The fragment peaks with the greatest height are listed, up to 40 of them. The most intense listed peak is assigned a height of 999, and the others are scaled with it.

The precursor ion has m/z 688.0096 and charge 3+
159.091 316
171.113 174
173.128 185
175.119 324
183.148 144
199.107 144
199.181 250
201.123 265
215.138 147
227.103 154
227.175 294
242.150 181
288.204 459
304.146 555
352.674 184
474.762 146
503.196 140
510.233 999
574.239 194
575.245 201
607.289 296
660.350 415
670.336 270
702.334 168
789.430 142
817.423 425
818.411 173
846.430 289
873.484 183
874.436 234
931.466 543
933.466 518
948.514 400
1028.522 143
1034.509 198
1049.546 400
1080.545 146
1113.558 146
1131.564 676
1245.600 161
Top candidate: H[Carbamidomethyl]SDLPPLNPTSWWADLR
Confidence: 35%
Other candidates: HSD[Carbamidomethyl]LPPLNPTSWWADLR [20%]; [Carbamidomethyl]-HSDLPPLNPTSWWADLR [15%]; none of these [30%]
Matched peaks (top candidate):
159.091 316 immonium W
171.113 174 internal PT-CO
173.128 185 unknown
175.119 324 y1
183.148 144 unknown
199.107 144 internal PT
199.181 250 unknown
201.123 265 unknown
215.138 147 unknown
227.103 154 unknown
227.175 294 unknown
242.150 181 unknown
288.204 459 y2
304.146 555 b5(2+)
352.674 184 b6(2+)
474.762 146 unknown
503.196 140 unknown
510.233 999 b4
574.239 194 unknown
575.245 201 unknown
607.289 296 b5
660.350 415 y5
670.336 270 unknown
702.334 168 unknown
789.430 142 a7
817.423 425 b7
818.411 173 unknown
846.430 289 y6
873.484 183 unknown
874.436 234 unknown
931.466 543 b8
933.466 518 y7
948.514 400 unknown
1028.522 143 b9
1034.509 198 y8
1049.546 400 unknown
1080.545 146 unknown
1113.558 146 y9-H2O
1131.564 676 y9
1245.600 161 y10

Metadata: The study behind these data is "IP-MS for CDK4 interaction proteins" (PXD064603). Species of origin: Homo sapiens. The sample: strain: HEK-293T; material: cells; genotype: Flag empty vector; treatment: anti-Flag immunoprecipitation; time: 48 h after transfection; extract: Flag M2-agarose pull-down, SDS-PAGE. Proteins were cut into peptides with trypsin. These are HCD spectra acquired on Orbitrap Fusion Lumos.